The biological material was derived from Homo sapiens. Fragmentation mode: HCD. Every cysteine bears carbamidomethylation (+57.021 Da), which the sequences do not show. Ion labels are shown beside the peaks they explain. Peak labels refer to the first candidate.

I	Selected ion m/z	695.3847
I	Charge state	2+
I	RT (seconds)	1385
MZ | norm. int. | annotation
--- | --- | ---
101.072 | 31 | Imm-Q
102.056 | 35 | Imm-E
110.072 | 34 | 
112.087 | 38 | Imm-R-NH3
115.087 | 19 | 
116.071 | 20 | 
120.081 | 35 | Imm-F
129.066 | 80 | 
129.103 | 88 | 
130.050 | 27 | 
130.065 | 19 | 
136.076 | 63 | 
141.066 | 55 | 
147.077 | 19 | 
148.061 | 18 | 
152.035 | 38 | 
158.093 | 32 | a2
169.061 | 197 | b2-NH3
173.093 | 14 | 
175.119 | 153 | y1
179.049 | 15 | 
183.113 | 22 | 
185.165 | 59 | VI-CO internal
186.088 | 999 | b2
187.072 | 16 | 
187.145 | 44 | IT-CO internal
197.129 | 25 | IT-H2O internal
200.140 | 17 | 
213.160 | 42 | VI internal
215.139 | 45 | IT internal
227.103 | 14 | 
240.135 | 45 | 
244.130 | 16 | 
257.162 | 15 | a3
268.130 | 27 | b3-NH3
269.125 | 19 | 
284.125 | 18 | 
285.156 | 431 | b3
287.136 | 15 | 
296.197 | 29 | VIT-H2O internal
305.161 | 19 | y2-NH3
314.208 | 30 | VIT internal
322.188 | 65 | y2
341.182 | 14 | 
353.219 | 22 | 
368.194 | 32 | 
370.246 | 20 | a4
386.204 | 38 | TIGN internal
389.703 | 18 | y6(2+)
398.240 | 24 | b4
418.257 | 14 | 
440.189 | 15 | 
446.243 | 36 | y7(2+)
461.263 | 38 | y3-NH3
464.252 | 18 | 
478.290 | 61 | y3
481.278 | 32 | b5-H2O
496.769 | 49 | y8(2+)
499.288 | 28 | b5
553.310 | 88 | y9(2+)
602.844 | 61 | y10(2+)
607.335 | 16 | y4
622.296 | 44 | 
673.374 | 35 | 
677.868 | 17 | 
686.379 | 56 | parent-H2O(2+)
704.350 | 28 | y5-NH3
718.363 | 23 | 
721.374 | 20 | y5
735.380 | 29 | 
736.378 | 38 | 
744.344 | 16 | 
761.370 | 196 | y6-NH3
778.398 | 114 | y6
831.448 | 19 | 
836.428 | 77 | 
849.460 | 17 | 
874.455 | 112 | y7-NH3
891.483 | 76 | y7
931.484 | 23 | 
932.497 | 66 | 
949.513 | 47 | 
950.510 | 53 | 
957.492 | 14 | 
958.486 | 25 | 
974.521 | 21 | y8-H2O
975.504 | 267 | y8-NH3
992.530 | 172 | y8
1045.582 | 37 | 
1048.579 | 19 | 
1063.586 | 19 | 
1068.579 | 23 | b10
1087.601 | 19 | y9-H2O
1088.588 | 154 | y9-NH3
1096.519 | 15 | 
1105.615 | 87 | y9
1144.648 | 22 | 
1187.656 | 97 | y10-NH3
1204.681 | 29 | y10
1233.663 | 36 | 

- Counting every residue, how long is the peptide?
  Residue count: 12.

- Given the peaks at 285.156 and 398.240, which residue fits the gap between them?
  The difference is 113.084, which corresponds to leucine or isoleucine (L/I), residue mass 113.084.

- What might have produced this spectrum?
  GQVITIGNERFR
P(correct): 99%

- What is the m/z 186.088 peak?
  Identity of m/z 186.088: b2 - the first 2 residues (GQ), charge 1+.

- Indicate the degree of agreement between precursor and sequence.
  Error in ppm: +1.7 (calculated m/z 695.3835).

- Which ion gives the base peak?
  The ion at m/z 186.088 is b2, corresponding to the first 2 residues (GQ), charge 1+.